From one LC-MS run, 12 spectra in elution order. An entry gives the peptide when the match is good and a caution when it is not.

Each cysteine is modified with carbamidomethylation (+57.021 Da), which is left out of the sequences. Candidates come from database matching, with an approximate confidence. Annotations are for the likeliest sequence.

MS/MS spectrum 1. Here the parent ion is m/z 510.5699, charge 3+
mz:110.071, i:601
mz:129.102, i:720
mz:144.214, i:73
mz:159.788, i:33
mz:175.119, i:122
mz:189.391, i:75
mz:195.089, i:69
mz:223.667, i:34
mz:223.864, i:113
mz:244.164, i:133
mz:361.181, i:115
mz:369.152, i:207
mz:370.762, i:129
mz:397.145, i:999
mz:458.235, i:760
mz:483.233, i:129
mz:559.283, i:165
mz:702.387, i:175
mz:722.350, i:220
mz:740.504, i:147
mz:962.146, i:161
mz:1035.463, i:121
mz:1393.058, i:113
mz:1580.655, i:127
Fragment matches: 175.12 [y1]; 361.18 [y3]; 458.24 [y4]; 559.28 [y5]; 722.35 [y6]; 110.07 [immonium H]
Peptide call: M[Oxidation]AGEHKHYTPGER with an M+1 precursor [90%]
Protein's organism: Pseudomonas putida

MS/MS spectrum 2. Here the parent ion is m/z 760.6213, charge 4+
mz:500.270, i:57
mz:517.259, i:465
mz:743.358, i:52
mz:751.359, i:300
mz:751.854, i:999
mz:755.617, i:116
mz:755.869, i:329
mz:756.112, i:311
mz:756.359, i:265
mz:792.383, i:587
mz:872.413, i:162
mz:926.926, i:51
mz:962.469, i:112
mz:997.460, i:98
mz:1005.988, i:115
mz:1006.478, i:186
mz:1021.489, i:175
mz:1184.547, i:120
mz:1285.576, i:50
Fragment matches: 792.38 [y6]; 1021.49 [y8]; 1184.55 [y9]; 926.93 [y15^2+]; 962.47 [y16^2+]; 1005.99 [y17^2+]; 997.46 [y17-17^2+]; 756.36 [b14-17^2+]; 1285.58 [b23-17^2+]; 755.62 [p-18^4+]; 755.87 [p-17^4+]
Peptide call: GRQNKSENLSATELSHTYTQPEDYIR with an M+2 precursor [55%]

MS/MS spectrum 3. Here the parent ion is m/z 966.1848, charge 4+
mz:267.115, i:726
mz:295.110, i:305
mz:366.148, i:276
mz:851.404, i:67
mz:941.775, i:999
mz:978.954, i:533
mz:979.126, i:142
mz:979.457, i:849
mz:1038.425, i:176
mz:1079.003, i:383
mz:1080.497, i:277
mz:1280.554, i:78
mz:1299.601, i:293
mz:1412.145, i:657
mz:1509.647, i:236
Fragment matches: 851.40 [y7]; 978.95 [y17^2+]; 1079.00 [y19^2+]; 1299.60 [y24^2+]; 1412.15 [y26^2+]; 941.78 [y26^3+]; 295.11 [b2]; 366.15 [b3]; 1038.43 [b9]; 267.12 [a2]; 979.46 [y17^2+ isotope]
Peptide call: MYAEQSAEQPQGGAQQAEPEAKHDDVVDAEFEEVK with an M+1 precursor [60%]

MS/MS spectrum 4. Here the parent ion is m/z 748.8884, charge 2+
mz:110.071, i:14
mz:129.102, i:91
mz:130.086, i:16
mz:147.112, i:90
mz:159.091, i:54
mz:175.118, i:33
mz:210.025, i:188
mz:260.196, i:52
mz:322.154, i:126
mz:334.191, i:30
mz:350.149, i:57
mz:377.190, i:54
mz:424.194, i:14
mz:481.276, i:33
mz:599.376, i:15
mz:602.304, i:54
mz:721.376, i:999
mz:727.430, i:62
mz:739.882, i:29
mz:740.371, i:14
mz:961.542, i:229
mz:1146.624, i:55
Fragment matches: 147.11 [y1]; 260.20 [y2]; 599.38 [y5]; 727.43 [y7]; 961.54 [y9]; 481.28 [y9^2+]; 1146.62 [y11]; 350.15 [b2]; 129.10 [y1-18]; 130.09 [y1-17]; 322.15 [a2]; 739.88 [p-17^2+]; 110.07 [immonium H]; 159.09 [immonium W]
Peptide call: WYGQPHGAPELLK with an M+1 precursor [99%]
Protein's organism: Pseudomonas putida

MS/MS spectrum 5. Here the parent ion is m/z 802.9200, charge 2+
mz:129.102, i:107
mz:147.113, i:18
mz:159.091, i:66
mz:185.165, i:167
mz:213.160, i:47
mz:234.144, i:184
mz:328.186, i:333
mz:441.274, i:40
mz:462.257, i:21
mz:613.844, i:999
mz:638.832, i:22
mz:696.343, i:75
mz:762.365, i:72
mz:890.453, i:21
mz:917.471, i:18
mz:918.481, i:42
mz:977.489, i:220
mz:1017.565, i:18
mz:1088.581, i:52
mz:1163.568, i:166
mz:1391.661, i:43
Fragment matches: 147.11 [y1]; 234.14 [y2]; 462.26 [y4]; 762.37 [y7]; 890.45 [y8]; 977.49 [y9]; 1163.57 [y10]; 638.83 [y11^2+]; 1391.66 [y12]; 696.34 [y12^2+]; 213.16 [b2]; 328.19 [b3]; 441.27 [b4]; 129.10 [y1-18]; 185.17 [a2]; 159.09 [immonium W]
Peptide call: VIDLWSKANDEVSK with an M+1 precursor [99%]
Protein's organism: Pseudomonas putida

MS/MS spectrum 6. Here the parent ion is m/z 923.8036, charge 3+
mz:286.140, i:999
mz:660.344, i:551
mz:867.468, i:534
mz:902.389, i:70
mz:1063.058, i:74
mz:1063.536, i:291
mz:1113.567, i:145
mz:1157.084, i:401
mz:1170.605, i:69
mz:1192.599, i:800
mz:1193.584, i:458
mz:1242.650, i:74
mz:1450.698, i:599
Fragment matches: 867.47 [y15^2+]; 1113.57 [y19^2+]; 1157.08 [y20^2+]; 1192.60 [y21^2+]; 286.14 [b3]
Peptide call: GEVVASTFDEPPTRHVQVAEMVIEK with an M+1 precursor [90%]
Protein's organism: Pseudomonas putida

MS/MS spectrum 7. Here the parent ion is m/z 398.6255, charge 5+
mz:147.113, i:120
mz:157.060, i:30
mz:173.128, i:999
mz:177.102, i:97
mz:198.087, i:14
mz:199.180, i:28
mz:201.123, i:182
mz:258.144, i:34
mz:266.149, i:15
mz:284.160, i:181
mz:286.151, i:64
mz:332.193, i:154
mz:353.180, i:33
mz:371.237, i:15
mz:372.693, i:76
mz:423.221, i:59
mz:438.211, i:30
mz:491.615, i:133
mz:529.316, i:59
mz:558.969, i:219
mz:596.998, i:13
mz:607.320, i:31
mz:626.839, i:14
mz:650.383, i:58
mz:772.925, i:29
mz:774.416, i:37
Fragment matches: 147.11 [y1]; 423.22 [y3]; 774.42 [y6]; 491.62 [y12^3+]; 558.97 [y14^3+]; 201.12 [b2]; 258.14 [y2-18]; 173.13 [a2]
Peptide call: SLLSDGKRFPLTLHFEK with an M+1 precursor [80%]

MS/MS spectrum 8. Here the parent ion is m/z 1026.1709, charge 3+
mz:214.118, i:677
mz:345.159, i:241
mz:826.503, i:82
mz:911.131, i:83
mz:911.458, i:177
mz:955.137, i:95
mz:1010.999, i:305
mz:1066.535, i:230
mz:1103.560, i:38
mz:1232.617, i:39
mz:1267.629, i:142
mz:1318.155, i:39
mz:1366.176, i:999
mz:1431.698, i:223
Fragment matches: 1066.54 [y8]; 1011.00 [y17^2+]; 1366.18 [y24^2+]; 1431.70 [y25^2+]; 214.12 [b2]; 345.16 [b3]
Peptide call: NVMPTAEQALPGRDTPMSLPEFHYVFK with an M+1 precursor [60%]

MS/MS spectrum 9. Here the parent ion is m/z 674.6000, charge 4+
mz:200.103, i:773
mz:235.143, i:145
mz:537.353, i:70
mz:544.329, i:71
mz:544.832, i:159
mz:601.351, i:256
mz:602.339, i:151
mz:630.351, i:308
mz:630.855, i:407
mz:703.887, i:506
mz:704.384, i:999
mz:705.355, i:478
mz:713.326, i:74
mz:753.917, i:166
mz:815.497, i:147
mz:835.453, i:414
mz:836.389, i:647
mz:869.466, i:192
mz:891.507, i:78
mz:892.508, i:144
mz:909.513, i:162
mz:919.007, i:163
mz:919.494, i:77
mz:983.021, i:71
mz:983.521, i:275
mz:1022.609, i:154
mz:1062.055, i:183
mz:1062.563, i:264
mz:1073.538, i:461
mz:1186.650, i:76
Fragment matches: 713.33 [y6]; 869.47 [y15^2+]; 919.01 [y16^2+]; 983.02 [y17^2+]; 1062.06 [y19^2+]; 200.10 [b2]; 983.52 [y17^2+ isotope]; 1062.56 [y19^2+ isotope]
Peptide call: AQVSDASAQVLLLVSRDLDHQGSER with an M+1 precursor [90%]

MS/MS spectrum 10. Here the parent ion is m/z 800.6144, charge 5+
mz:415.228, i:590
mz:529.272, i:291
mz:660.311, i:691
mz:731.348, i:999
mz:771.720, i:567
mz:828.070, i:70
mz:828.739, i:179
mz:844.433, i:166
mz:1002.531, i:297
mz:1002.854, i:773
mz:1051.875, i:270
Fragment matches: 415.23 [y4]; 529.27 [y5]; 660.31 [y6]; 731.35 [y7]; 844.43 [y8]
Peptide call: LMLSLLGRPYEWHPVDILKGETETPEFLAMNPNGK with an M+3 precursor [60%]

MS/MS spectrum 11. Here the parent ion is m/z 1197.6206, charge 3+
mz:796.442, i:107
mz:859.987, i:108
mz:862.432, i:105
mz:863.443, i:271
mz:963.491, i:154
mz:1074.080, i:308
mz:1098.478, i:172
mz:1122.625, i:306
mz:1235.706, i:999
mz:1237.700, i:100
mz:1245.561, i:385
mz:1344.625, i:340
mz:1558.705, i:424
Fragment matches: 1098.48 [y9]; 1245.56 [y10]; 1344.63 [y11]; 1558.71 [y13]; 1122.63 [b11]; 1235.71 [b12]; 1237.70 [b23-17^2+]
Peptide call: IAVSAIRNPAELPWKAEAIDVVFECTGLFTDR with an M+2 precursor [50%]; IAVSAIRNPAELPWAAEKIDVVFECTGLFTDR with an M+2 precursor [5%]
Different peptides fit this precursor.

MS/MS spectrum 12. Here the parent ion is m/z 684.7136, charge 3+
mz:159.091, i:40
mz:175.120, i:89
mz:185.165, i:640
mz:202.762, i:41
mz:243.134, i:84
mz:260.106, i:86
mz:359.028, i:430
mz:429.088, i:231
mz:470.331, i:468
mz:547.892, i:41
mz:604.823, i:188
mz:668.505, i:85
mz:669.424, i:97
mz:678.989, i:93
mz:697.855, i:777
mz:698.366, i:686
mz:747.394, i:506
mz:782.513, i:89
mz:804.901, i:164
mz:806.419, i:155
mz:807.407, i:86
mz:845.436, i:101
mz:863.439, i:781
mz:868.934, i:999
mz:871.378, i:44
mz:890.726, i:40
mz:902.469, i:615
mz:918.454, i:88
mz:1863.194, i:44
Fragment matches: 470.33 [y4]; 669.42 [y6]; 782.51 [y7]; 871.38 [b8]; 159.09 [immonium W]
Peptide call: AGWIDAEQLERLAQPLLK with an M+1 precursor [60%]

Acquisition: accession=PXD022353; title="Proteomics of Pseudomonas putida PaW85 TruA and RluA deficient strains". Sampled organism(s): Pseudomonas putida KT2440. Experimental condition: strain: PaW85 (KT2440 isogenic); material: whole cells; genotype: rluA deletion; medium: M9 glucose + casamino acids; time: mid-log phase. Protease: trypsin. Instrument = LTQ Orbitrap XL.